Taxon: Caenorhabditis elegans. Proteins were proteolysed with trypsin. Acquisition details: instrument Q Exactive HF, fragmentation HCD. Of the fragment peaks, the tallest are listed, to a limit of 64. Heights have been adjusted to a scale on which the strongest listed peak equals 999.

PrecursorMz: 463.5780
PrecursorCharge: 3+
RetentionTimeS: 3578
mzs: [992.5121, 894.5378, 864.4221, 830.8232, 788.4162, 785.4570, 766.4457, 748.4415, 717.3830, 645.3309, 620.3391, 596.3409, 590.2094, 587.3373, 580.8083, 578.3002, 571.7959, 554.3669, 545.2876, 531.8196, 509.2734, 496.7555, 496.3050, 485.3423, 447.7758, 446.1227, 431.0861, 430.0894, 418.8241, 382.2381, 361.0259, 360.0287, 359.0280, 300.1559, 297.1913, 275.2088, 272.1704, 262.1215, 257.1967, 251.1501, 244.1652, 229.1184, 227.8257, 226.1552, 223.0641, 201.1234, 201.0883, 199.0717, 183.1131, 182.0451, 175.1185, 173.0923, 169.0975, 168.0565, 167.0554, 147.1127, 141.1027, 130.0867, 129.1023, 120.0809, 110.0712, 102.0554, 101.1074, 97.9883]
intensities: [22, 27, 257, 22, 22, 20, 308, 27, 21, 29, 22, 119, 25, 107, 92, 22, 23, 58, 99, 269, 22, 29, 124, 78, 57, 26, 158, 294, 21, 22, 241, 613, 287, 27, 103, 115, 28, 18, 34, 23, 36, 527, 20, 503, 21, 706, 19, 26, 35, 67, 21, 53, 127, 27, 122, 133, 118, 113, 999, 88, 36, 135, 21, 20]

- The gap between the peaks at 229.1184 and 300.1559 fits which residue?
  The residue matching the gap of 71.0375 is alanine (A), residue mass 71.0371.

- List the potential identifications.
  VEAPKPDS[Phospho]PIKK
Probability: 99%
Other candidates: n/a

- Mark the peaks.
  immonium K (101.1074) | immonium E (102.0554) | y(1)-H2O (129.1023) | y(1)-NH3 (130.0867) | AP-CO internal (141.1027) | y(1) (147.1127) | AP internal (169.0975) | EA-CO internal (173.0923) | EA internal (201.0883) | a(2) (201.1234) | PK internal (226.1552) | b(2) (229.1184) | y(2)-H2O (257.1967) | y(2) (275.2088) | APK internal (297.1913) | b(3) (300.1559) | y(8)-H3PO4++ (447.7758) | y(4) (485.3423) | y(9)-H3PO4++ (496.3050) | y(8)++ (496.7555) | y(10)-H3PO4++ (531.8196) | y(9)++ (545.2876) | y(5)-H3PO4 (554.3669) | y(10)-H2O++ (571.7959) | y(10)++ (580.8083) | y(11)-H3PO4++ (596.3409) | y(11)++ (645.3309) | y(7)-H3PO4 (766.4457) | y(7) (864.4221) | y(8)-H3PO4 (894.5378) | y(8) (992.5121)

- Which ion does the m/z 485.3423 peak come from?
  The ion y(4) accounts for m/z 485.3423: the last 4 residues (PIKK), charge 1+.

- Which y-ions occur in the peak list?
  y1, y2, y4, y7, y8, y9, y10 and y11.